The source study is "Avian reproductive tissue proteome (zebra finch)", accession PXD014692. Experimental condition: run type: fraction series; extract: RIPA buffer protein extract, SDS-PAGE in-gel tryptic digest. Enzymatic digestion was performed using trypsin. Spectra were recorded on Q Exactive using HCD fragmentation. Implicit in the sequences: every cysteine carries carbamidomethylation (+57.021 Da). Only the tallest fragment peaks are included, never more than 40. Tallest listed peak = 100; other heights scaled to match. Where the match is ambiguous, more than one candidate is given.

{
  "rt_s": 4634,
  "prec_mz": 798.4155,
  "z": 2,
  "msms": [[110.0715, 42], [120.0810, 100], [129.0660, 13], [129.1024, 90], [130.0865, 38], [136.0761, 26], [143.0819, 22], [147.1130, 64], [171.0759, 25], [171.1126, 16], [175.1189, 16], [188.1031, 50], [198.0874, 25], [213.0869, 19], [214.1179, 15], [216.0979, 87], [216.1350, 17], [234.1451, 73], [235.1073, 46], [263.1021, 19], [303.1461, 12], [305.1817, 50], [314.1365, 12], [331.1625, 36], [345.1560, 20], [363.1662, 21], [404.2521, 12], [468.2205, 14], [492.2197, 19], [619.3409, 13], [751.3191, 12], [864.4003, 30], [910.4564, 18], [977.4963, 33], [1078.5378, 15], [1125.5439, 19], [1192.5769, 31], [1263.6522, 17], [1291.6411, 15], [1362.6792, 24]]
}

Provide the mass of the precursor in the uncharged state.
1594.816 Da; that is (m/z − 1.00728) times 2.

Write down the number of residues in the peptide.
Number of residues: 14.

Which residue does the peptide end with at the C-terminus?
Lysine, symbol K.

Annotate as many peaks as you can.
- 147.11: y1+ +K
- 234.15: y2+ +S
- 305.18: y3+ +A
- 404.25: y4+ +V
- 619.34: y6+ +TN
- 492.22: b4+
- 751.32: b6+ +VC
- 864.40: b7+ +I
- 977.50: b8+ +I
- 1078.54: b9+ +T
- 1192.58: b10+ +N
- 1291.64: b11+ +V
- 1362.68: b12+ +A
- 129.10: y1-H2O+
- 130.09: y1-NH3+
- 216.14: y2-H2O+
- 303.15: b2-NH3+
- 1263.65: a11+
- 136.08: Imm-Y

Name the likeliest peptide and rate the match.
{"YRGDVCIITNVASK": "99%"}

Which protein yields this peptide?
Putative glutathione peroxidase 4 (B5G1Z3), residues 71 to 84 (not unique: other genes encoding it, 2).

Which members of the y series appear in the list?
y1, y2, y3, y4 and y6.

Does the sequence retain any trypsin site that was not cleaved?
1, on the C-terminal side of R2.

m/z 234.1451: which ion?
Ion: y2+. m/z: 234.1451. Corresponds to the last 2 residues (SK), charge 1+.